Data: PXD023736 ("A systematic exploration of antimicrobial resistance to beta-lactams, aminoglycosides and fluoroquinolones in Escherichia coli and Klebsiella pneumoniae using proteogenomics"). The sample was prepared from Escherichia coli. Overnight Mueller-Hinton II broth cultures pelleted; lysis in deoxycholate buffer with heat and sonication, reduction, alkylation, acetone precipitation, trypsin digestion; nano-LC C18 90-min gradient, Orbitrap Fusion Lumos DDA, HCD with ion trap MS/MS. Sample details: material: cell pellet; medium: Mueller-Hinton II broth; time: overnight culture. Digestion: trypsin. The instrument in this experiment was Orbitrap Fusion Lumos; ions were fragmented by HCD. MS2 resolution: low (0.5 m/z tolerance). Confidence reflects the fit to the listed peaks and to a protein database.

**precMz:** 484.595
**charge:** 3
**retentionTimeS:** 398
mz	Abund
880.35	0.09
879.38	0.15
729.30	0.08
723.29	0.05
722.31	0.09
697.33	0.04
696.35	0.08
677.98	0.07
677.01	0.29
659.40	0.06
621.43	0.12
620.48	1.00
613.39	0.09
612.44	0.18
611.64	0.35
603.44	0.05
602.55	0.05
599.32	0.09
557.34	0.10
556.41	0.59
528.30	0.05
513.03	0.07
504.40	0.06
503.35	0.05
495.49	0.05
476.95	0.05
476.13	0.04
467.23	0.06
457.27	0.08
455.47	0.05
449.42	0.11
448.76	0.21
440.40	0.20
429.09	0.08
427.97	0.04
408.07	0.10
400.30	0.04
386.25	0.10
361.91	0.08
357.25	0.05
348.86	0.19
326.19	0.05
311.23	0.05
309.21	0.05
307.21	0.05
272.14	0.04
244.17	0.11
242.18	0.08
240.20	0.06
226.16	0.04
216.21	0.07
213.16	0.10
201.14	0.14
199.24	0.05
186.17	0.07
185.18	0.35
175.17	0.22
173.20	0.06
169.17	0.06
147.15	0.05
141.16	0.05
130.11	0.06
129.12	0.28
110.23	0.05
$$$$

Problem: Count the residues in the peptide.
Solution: A total of 13 residues.

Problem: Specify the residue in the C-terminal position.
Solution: R = arginine.

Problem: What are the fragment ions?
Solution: 175.17 (y1); 457.27 (y4); 448.76 (y8(2+)); 513.03 (y9(2+)); 620.48 (y11(2+)); 677.01 (y12(2+)); 213.16 (b2); 326.19 (y3-NH3); 611.64 (y11-H2O(2+)); 185.18 (a2); 556.41 (b5 or y10(2+))

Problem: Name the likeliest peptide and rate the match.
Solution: VLQSQPGERNPAR
Reliability: very strong

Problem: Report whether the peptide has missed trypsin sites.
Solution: Yes; the enzyme missed 1, after R9.

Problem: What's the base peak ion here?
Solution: m/z 620.48 is due to y11(2+), that is, the last 11 residues (QSQPGERNPAR), charge 2+.